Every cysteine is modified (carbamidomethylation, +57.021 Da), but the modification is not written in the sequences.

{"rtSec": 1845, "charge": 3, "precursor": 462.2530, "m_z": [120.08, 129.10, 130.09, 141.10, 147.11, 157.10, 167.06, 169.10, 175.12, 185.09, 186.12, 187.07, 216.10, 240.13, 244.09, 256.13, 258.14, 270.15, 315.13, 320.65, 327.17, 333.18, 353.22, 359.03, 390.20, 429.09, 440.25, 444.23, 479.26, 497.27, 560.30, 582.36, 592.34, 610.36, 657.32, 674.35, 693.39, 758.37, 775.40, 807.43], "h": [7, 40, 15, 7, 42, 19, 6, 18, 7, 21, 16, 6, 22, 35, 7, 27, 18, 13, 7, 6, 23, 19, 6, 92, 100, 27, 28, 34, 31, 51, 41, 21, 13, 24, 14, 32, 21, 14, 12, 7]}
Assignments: 147.11 [y1] | 333.18 [y3] | 390.20 [y4] | 560.30 [y6] | 674.35 [y7] | 775.40 [y8] | 185.09 [b2] | 256.13 [b3] | 327.17 [b4] | 440.25 [b5] | 497.27 [b6] | 610.36 [b7] | 129.10 [y1-H2O] | 130.09 [y1-NH3] | 258.14 [y2-H2O] | 657.32 [y7-NH3] | 758.37 [y8-NH3] | 479.26 [b6-H2O] | 592.34 [b7-H2O] | 693.39 [b8-H2O] | 807.43 [b9-H2O] | 157.10 [a2] | 582.36 [a7] | 141.10 [int. PA-CO] | 169.10 [int. PA] | 187.07 [int. GE] | 216.10 [int. TN] | 240.13 [int. PAA] | 244.09 [int. GGE] | 315.13 [int. AGGE] | 353.22 [int. PAAL]
Candidate: SPAALGLTNVAGGEK
Estimated confidence: almost certain
Formula: C59H101N17O21
Calculated monoisotopic mass: 1383.7358 Da
Error: +1.0 ppm
Bonds covered: 11 of 14
Observed mass: 1383.737 Da

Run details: The sample was prepared from Verticillium dahliae JR2. Digested with trypsin. Which instrument and fragmentation? Q Exactive HF and HCD.